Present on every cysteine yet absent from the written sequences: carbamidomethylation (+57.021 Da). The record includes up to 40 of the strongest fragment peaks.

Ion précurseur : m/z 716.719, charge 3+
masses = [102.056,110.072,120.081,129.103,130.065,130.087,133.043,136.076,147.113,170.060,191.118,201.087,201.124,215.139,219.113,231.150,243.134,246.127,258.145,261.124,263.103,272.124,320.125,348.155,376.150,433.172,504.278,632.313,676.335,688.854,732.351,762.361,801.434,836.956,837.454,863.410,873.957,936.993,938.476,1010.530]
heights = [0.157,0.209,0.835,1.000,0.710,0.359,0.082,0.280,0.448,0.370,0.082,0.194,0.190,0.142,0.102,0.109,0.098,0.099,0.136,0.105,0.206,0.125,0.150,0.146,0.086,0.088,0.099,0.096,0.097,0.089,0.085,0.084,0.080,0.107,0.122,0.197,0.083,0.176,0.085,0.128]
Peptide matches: {"KFAEAFEAIPRALAENSGVK": 0.90}
Modifications: none
Formula: C97H154N26O29
Calculated monoisotopic mass: 2147.1375 Da
Bond coverage: 6 of 19
Measured neutral mass: 2147.135 Da
Stretches of unproven order: A3-E4, F6-E15, N16-V19
What each peak is: {"147.113": "y1", "504.278": "y5", "801.434": "y15^2+", "836.956": "y16^2+", "936.993": "y18^2+", "1010.530": "y19^2+", "129.103": "y1-H2O", "130.087": "y1-NH3", "272.124": "int AEA", "348.155": "int FAE", "102.056": "Imm-E", "120.081": "Imm-F", "837.454": "y16^2+ isotope"}

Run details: Sample source (organism): Mus musculus. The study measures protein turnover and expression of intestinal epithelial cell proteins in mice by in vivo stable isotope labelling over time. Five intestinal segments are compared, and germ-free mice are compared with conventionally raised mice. Sample conditions: fraction: SAX fraction pH 3. The protein sample was treated with trypsin for digestion. The spectra were recorded with HCD fragmentation.